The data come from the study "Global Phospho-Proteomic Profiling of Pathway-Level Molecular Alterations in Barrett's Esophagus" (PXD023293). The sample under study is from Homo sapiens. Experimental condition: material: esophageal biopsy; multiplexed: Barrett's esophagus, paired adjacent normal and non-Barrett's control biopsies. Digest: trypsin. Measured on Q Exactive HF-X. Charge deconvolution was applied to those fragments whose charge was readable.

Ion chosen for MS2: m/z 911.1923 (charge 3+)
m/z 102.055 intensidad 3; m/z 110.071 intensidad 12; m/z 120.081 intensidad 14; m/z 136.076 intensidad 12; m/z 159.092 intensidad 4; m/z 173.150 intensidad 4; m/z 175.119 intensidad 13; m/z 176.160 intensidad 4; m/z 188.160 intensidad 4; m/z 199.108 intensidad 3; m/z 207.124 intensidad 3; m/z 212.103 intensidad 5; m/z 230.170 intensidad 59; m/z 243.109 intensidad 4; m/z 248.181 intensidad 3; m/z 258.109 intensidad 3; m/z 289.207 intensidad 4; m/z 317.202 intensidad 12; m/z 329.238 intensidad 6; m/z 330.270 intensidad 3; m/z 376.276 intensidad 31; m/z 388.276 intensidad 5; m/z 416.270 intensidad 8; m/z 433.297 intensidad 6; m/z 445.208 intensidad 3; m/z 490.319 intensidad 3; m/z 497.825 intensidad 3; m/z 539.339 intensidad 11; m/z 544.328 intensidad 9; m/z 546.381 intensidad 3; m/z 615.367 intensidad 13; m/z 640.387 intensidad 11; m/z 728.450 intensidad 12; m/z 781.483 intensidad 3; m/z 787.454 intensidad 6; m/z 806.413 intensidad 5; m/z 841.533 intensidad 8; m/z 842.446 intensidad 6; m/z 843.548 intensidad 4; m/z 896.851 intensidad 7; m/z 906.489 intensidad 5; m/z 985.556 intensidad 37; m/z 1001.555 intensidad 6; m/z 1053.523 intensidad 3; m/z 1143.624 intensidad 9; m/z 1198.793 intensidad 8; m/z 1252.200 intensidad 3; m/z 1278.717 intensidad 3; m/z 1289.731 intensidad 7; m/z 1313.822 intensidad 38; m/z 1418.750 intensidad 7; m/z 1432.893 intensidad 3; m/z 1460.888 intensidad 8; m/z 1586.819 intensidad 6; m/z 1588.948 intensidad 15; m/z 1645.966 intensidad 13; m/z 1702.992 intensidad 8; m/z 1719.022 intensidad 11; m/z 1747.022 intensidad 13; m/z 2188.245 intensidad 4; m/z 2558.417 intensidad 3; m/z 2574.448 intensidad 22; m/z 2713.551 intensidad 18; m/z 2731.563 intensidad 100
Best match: (+229.16)-SVQALIK(+229.16)DFQGTPTFTYK(+229.16)
Est. probability: 0.99
PTMs: a TMT 6/10/11-plex tag on the N-terminus, a TMT 6/10/11-plex tag on K7 and a TMT 6/10/11-plex tag on K18
Molecular formula: C119[13C]12H206N25[15N]3O34
Theoretical neutral mass: 2730.5565 Da
From protein: Syntaxin-binding protein 2 (STXBP2, Q15833)
Position in protein: 83-100
Taxon: Homo sapiens
Order taken from the database: P13-T14
Fragment annotation: y1 +K(+229.16) (376.276) | y2 +Y (539.339) | y3 +T (640.387) | y4 +F (787.454) | y6 +PT (985.556) | y8 +GT (1143.624) | y10 +FQ (1418.750) | y15 (2188.245) | b1 +(+229.16)-S (317.202) | b2 +V (416.270) | b3 +Q (544.328) | b4 +A (615.367) | b5 +L (728.450) | b6 +I (841.533) | b7 +K(+229.16) (1198.793) | b8 +D (1313.822) | b9 +F (1460.888) | b10 +Q (1588.948) | b11 +G (1645.966) | b12 +T (1747.022) | a1 (289.207) | a2 (388.276) | a9 (1432.893) | a12 (1719.022) | p (2731.563) | int. TP (199.108) | imm. F (120.081) | imm. Y (136.076) | cleaved tag (230.170)